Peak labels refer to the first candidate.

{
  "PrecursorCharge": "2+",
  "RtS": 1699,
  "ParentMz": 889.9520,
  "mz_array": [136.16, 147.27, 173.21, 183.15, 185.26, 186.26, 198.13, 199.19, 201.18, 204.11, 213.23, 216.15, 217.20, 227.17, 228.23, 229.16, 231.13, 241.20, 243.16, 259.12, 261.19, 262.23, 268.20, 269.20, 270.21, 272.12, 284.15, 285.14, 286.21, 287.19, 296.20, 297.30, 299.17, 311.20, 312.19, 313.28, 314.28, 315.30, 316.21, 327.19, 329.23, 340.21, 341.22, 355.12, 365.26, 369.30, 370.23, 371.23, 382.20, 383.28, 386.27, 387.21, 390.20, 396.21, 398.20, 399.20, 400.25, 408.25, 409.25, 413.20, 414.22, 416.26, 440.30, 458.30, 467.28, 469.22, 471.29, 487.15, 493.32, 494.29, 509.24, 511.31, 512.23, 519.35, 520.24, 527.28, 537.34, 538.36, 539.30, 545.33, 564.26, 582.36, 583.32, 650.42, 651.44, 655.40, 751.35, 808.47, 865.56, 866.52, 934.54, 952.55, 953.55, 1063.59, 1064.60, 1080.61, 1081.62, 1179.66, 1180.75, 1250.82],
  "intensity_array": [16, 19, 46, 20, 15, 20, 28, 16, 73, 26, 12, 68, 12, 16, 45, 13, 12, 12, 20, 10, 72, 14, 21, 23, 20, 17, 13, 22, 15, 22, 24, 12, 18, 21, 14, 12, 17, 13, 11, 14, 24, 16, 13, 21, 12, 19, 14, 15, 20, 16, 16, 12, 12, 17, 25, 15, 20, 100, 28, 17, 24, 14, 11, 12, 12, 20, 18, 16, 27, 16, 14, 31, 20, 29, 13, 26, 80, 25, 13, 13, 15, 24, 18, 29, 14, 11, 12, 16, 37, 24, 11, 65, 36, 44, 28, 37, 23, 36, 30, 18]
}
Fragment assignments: 147.27: y1; 204.11: y2; 261.19: y3; 408.25: y4; 537.34: y5; 650.42: y6; 751.35: y7; 808.47: y8; 865.56: y9; 952.55: y10; 1080.61: y11; 1179.66: y12; 1250.82: y13; 201.18: b2; 314.28: b3; 243.16: y3-H2O; 519.35: y5-H2O; 934.54: y10-H2O; 1063.59: y11-NH3; 183.15: b2-H2O; 296.20: b3-H2O; 511.31: b5-H2O; 582.36: b6-H2O; 173.21: a2; 400.25: a4; 409.25: y4 isotope; 520.24: y5-H2O isotope; 538.36: y5 isotope; 651.44: y6 isotope; 866.52: y9 isotope; 953.55: y10 isotope; 1064.60: y11-NH3 isotope; 1081.62: y11 isotope; 1180.75: y12 isotope
Shortlist:
  EAINTAVQSGGTIEFGGK, 0.99
Monoisotopic mass: 1777.8846 Da
Explained intensity: 49%
Bonds covered: 15 of 17
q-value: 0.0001
Source protein: aldehyde dehydrogenase (NAD(+)) (411140, A0A7M7R8K7)
Position in protein: 371-388
Observed mass: 1777.889 Da

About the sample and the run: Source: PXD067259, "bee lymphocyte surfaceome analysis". Taxon: Apis mellifera. The sample: material: hemocytes; extract: cell-surface tryptic shaving peptides. Enzymatic digestion was performed using trypsin. The spectra come from Orbitrap Exploris 240, and fragmentation was by HCD. Fragment tolerance: 0.5 m/z.